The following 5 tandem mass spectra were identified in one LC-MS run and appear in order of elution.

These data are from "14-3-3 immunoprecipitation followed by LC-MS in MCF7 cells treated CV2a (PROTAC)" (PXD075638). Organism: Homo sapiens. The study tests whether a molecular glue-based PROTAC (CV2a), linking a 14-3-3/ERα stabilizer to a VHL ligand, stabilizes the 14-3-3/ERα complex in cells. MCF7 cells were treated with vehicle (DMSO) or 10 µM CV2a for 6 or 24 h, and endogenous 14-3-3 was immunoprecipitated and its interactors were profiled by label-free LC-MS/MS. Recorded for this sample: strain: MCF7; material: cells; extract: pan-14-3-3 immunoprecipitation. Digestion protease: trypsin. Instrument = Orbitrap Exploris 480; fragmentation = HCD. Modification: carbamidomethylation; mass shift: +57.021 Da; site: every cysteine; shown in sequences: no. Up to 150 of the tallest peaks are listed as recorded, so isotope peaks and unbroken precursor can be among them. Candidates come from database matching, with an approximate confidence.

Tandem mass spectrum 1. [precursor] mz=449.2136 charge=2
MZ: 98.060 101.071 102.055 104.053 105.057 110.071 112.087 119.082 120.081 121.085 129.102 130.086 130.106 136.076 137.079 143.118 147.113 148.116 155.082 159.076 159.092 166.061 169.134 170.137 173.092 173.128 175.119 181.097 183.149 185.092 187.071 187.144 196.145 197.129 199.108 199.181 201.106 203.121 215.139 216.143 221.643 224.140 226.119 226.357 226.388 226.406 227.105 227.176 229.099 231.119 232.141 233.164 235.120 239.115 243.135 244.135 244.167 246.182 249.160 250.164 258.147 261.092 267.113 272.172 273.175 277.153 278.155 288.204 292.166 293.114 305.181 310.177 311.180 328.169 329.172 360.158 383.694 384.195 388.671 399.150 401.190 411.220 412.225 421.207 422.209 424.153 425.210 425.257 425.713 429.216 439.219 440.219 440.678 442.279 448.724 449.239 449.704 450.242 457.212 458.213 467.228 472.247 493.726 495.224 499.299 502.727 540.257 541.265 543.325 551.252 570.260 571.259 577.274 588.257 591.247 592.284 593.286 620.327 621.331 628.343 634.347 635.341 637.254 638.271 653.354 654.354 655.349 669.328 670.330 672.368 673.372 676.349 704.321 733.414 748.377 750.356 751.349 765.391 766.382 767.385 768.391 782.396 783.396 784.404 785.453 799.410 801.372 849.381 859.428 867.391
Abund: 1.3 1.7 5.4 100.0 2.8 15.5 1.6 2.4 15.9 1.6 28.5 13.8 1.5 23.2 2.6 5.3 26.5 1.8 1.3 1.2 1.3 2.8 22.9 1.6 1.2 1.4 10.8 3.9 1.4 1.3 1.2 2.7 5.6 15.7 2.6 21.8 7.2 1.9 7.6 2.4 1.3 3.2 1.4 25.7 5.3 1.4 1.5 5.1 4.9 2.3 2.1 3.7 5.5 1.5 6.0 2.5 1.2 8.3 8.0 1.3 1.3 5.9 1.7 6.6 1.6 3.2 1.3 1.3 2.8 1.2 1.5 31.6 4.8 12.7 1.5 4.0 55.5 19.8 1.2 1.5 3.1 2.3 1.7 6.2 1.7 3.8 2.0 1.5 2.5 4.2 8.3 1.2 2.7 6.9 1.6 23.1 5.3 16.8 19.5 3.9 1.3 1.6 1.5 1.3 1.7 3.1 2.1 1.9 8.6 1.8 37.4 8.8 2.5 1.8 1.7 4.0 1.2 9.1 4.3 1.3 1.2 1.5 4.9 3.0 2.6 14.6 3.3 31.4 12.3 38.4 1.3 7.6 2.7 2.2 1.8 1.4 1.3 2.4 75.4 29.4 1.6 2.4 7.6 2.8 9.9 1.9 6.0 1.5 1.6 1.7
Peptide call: MPVMEYK - 0.99
Elemental formula: C40H64N8O11S2
Source protein: Signal-induced proliferation-associated 1-like protein 1 (SIPA1L1, O43166)
Organism: Homo sapiens
Peak identities:
imm(E)	102.055
imm(M)	104.053
imm(M) M+1	105.057
y1-H2O	129.102
y1-NH3	130.086
y1-H2O M+1	130.106
imm(Y)	136.076
imm(Y) M+1	137.079
y1	147.113
y1 M+1	148.116
PV-CO internal	169.134
PV-CO internal M+1	170.137
PV internal	197.129
a2	201.106
b2	229.099
ME internal	261.092
y2-H2O	292.166
EY internal	293.114
y2	310.177
y2 M+1	311.180
b3	328.169
b3 M+1	329.172
VME internal	360.158
y6++	383.694
y6++ M+1	384.195
y3-H2O	421.207
y3-H2O M+1	422.209
MEY internal	424.153
y3	439.219
y3 M+1	440.219
PVME internal	457.212
PVME internal M+1	458.213
y4	570.260
y4 M+1	571.259
b5	588.257
y5	669.328
y5 M+1	670.330
y6-H2O	748.377
y6	766.382
y6 M+1	767.385
y6 M+2	768.391

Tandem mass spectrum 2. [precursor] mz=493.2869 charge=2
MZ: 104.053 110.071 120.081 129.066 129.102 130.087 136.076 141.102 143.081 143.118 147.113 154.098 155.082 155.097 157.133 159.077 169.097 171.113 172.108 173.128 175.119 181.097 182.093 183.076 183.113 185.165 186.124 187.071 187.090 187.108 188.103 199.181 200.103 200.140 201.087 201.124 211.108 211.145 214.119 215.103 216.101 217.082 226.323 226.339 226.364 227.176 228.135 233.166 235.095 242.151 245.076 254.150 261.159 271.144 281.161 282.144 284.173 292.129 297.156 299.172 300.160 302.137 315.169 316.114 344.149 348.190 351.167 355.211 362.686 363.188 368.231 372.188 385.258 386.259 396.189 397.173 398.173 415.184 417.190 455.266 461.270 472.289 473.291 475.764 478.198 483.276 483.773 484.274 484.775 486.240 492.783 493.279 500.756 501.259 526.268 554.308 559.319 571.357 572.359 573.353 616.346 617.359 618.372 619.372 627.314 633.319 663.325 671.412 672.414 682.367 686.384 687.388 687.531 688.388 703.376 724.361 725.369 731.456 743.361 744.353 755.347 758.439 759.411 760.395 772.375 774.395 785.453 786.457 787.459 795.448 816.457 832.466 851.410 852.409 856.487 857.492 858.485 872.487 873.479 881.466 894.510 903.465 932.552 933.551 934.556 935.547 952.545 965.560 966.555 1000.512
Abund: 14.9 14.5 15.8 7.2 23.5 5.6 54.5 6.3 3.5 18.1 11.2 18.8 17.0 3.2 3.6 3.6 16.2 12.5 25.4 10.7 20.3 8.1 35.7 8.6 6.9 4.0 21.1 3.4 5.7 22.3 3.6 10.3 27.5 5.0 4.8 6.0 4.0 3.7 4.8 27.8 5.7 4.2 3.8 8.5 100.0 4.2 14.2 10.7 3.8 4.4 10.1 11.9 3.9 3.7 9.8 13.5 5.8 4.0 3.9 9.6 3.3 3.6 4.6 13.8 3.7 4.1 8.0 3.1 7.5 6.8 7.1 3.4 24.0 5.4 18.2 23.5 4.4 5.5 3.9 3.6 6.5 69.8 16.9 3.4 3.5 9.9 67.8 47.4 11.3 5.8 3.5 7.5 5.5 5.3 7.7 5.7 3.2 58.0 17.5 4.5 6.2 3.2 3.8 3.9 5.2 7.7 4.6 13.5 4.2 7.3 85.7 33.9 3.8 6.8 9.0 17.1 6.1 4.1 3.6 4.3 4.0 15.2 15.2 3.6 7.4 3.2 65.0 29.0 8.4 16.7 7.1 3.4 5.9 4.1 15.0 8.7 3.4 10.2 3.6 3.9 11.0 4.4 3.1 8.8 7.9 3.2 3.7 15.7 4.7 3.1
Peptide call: LNSPLLSNK - 0.90
Elemental formula: C43H76N12O14
Source protein: Nuclear receptor-interacting protein 1 (NRIP1, P48552)
Organism: Homo sapiens
Peak identities:
y1-H2O	129.102
y1-NH3	130.087
y1	147.113
a2	200.140
b2-NH3	211.108
b2	228.135
y2	261.159
b3-H2O	297.156
b3	315.169
y3	348.190
y4	461.270
y6	671.412
y6 M+1	672.414
y7	758.439
y8	872.487
Another precursor seems to contribute: YQDAPAAQFMAHK/3 at m/z 493.23, with y2 284.173, b2 292.129, y3 355.211, b4 478.198, y5 633.319, y9 1000.512

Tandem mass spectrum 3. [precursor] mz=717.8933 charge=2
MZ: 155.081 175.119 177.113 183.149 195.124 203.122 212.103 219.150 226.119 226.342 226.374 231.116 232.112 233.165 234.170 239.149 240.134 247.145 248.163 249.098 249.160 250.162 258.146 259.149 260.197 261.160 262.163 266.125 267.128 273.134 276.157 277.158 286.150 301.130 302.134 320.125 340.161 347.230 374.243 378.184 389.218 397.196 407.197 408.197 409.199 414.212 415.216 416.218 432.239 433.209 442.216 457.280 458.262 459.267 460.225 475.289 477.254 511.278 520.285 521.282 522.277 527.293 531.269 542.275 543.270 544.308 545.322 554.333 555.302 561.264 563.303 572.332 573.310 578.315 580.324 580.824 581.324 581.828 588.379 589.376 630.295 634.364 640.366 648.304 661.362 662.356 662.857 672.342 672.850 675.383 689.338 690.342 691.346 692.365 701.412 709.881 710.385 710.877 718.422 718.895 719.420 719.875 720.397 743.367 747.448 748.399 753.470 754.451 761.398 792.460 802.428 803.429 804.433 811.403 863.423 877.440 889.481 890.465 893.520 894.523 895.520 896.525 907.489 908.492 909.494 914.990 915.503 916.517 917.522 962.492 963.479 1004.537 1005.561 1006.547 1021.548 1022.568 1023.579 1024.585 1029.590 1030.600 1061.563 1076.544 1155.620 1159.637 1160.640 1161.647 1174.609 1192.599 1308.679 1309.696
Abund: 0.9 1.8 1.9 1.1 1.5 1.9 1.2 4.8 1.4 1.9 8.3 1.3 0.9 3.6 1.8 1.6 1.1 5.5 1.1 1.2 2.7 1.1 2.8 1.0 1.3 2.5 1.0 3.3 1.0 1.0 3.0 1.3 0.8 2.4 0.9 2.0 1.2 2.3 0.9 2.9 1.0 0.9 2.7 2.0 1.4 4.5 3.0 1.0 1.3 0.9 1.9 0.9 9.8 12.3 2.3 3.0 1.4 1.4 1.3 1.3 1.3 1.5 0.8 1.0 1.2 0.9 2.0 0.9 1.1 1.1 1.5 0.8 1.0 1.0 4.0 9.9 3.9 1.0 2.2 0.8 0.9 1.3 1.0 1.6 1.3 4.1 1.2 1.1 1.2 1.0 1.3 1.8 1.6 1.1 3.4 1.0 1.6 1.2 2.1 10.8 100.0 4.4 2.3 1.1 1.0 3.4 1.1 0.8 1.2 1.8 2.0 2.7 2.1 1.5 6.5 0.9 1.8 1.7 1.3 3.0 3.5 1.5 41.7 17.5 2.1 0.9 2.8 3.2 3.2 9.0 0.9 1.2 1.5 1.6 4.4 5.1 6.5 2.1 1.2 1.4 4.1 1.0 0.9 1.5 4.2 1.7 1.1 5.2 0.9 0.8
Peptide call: IYHQFIIIMEK - 0.90
Elemental formula: C69H107N15O16S
Source protein: Unconventional myosin-Vc (MYO5C, Q9NQX4)
Organism: Homo sapiens
Peak identities:
a2	249.160
a2 M+1	250.162
y2-H2O	258.146
y2-H2O M+1	259.149
y2	276.157
y2 M+1	277.158
y3	407.197
b3	414.212
b7++	458.262
y4	520.285
b4	542.275
b9++	580.324
y10++	661.362
b5	689.338
b6	802.428
y7	893.520
b7	915.503
y8-NH3	1004.537
b9	1159.637

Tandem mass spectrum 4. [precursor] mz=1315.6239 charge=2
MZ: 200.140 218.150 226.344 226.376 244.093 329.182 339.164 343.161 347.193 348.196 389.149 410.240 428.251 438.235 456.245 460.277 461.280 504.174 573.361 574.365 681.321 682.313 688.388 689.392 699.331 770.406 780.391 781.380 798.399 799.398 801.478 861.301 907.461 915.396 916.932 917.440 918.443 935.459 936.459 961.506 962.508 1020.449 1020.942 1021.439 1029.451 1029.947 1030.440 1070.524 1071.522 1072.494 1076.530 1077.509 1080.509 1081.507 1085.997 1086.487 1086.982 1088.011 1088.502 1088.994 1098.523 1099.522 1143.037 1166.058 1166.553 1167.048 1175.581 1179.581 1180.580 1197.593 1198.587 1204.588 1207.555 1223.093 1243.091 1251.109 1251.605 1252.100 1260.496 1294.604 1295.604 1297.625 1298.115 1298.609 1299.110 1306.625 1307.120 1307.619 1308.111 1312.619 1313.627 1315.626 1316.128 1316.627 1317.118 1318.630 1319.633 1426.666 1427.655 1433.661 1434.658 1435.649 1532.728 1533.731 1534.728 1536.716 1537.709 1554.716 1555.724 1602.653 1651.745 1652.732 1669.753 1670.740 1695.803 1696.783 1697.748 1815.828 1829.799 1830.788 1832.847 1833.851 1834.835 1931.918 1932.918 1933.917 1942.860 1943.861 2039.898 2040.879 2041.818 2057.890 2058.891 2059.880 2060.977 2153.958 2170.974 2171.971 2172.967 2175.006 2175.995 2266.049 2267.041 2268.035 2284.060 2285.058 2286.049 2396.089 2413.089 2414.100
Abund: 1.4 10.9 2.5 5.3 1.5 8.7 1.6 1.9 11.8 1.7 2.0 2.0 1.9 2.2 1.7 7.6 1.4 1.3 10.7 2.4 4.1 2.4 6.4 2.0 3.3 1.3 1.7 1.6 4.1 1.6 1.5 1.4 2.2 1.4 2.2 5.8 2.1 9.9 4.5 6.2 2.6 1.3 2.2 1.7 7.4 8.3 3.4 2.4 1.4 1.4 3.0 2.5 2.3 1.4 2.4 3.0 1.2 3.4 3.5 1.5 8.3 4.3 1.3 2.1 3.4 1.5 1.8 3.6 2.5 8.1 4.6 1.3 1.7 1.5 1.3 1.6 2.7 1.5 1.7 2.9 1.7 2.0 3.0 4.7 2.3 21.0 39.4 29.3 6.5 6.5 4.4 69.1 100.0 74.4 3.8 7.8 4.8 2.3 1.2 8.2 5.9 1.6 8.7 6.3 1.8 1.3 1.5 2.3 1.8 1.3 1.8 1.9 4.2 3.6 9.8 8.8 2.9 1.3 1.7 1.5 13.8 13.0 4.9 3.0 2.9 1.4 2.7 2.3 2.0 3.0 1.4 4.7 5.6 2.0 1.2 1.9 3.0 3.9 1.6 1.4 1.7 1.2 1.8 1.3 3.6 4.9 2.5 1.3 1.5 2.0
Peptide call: EGLGVNEVHYVDNQDCIDLIEAK - 0.99
Elemental formula: C112H176N30O41S
Source protein: Unconventional myosin-VI (MYO6, Q9UM54)
Organism: Homo sapiens
Peak identities:
y2-H2O	200.140
y2	218.150
NE internal	244.093
y3-H2O	329.182
b4-H2O	339.164
VNE internal	343.161
y3	347.193
y3 M+1	348.196
DCI internal	389.149
a5	428.251
b5-H2O	438.235
b5	456.245
y4	460.277
y4 M+1	461.280
DCID internal	504.174
y5	573.361
y5 M+1	574.365
b7-H2O	681.321
b7-NH3	682.313
y6	688.388
y6 M+1	689.392
b7	699.331
a8	770.406
b8-H2O	780.391
b8-NH3	781.380
b8	798.399
b8 M+1	799.398
y7	801.478
a9	907.461
b16++	915.396
y15++	916.932
b9-H2O	917.440
b9-H2O M+1	918.443
b9	935.459
b9 M+1	936.459
y8	961.506
y8 M+1	962.508
b18-H2O++	1020.449
b18-NH3++	1020.942
b18-NH3++ M+1	1021.439
b18++	1029.451
b18++ M+1	1029.947
b18++ M+2	1030.440
a10	1070.524
a10 M+1	1071.522
y9	1076.530
b10-H2O	1080.509
b10-H2O M+1	1081.507
b19++	1085.997
y18++	1088.011
b10	1098.523
b10 M+1	1099.522
y20++	1166.058
y20++ M+1	1166.553
y20++ M+2	1167.048
b11-H2O	1179.581
b11-H2O M+1	1180.580
b11	1197.593
b11 M+1	1198.587
y10	1204.588
y22++	1251.109
y22++ M+1	1251.605
y22++ M+2	1252.100
b12-H2O	1294.604
b12-H2O M+1	1295.604
precursor-H2O++	1306.625
precursor-NH3++	1307.120
precursor-NH3++ M+1	1307.619
precursor-NH3++ M+2	1308.111
b12	1312.619
b12 M+1	1313.627
precursor++	1315.626
precursor++ M+1	1316.128
precursor++ M+2	1316.627
precursor++ M+3	1317.118
y11	1318.630
y11 M+1	1319.633
b13	1426.666
y12	1433.661
y12 M+1	1434.658
y12 M+2	1435.649
y13	1532.728
y13 M+1	1533.731
y13 M+2	1534.728
b14-H2O	1536.716
b14-NH3	1537.709
b14	1554.716
b14 M+1	1555.724
b15-H2O	1651.745
b15	1669.753
y14	1695.803
y15-NH3	1815.828
y15	1832.847
y15 M+1	1833.851
y16	1931.918
y16 M+1	1932.918
y16 M+2	1933.917
b17	1942.860
b17 M+1	1943.861
b18-H2O	2039.898
b18-NH3	2040.879
b18	2057.890
b18 M+1	2058.891
b18 M+2	2059.880
y17	2060.977
b19-NH3	2153.958
b19	2170.974
b19 M+1	2171.971
b19 M+2	2172.967
y18	2175.006
y18 M+1	2175.995
b20-H2O	2266.049
b20-H2O M+1	2267.041
b20-H2O M+2	2268.035
b20	2284.060
b20 M+1	2285.058
b20 M+2	2286.049
b21-NH3	2396.089
b21	2413.089
b21 M+1	2414.100

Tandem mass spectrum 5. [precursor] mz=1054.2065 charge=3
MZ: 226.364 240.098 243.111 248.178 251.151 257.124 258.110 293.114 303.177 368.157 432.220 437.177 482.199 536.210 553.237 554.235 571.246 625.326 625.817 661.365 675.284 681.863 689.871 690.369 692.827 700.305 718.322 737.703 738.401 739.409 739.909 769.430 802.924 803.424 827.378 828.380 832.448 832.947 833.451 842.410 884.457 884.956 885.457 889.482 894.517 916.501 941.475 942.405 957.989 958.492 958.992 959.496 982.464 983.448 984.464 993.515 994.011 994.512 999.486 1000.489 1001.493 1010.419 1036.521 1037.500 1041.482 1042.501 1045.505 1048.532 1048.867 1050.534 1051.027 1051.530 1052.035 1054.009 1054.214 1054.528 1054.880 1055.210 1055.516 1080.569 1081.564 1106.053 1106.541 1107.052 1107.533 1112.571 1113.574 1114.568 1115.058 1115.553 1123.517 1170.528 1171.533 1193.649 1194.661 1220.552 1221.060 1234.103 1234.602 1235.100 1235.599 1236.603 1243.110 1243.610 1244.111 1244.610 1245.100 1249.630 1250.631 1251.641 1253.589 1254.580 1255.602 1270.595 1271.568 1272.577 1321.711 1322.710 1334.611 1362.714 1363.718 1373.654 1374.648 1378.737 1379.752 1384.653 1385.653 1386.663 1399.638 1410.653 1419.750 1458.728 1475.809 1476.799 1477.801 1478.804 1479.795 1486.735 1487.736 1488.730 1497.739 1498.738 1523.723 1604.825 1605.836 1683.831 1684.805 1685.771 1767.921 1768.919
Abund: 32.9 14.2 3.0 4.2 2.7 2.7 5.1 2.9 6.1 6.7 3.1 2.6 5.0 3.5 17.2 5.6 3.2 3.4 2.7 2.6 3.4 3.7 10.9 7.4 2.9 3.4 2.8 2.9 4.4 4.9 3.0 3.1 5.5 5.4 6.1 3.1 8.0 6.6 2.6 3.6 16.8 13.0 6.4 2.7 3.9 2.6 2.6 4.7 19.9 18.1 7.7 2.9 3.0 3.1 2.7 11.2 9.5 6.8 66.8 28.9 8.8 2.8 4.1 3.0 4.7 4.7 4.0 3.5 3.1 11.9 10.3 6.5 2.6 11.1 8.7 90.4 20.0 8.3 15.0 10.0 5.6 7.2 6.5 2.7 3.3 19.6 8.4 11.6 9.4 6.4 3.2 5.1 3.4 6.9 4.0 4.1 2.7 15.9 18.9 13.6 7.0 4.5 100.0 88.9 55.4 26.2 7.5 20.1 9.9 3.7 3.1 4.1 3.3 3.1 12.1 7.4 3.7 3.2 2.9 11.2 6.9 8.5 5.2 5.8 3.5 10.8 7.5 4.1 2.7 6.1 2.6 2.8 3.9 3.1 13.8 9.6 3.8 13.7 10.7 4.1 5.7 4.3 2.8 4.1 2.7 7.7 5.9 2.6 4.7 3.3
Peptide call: VVVRPVEDGEIQGVWLLTEVDHWNNEK - 0.99
Elemental formula: C142H218N38O44
Source protein: Tumor protein p63-regulated gene 1-like protein (TPRG1L, Q5T0D9)
Organism: Homo sapiens
Peak identities:
b12++	661.365
b13++	689.871
b13++ M+1	690.369
y11++	692.827
b14++	739.409
b14++ M+1	739.909
y6	827.378
y6 M+1	828.380
b15++	832.448
b15++ M+1	832.947
b15++ M+2	833.451
y13++	842.410
b8	894.517
y7	942.405
y8	1041.482
precursor-NH3+++	1048.532
precursor-NH3+++ M+1	1048.867
precursor+++	1054.214
b10	1080.569
b10 M+1	1081.564
y9	1170.528
y9 M+1	1171.533
b11	1193.649
b11 M+1	1194.661
y10	1271.568
y10 M+1	1272.577
b12	1321.711
b12 M+1	1322.710
b13	1378.737
b13 M+1	1379.752
y11	1384.653
y11 M+1	1385.653
y11 M+2	1386.663
b14	1477.801
b14 M+1	1478.804
b14 M+2	1479.795
y12	1497.739
y12 M+1	1498.738
y13	1683.831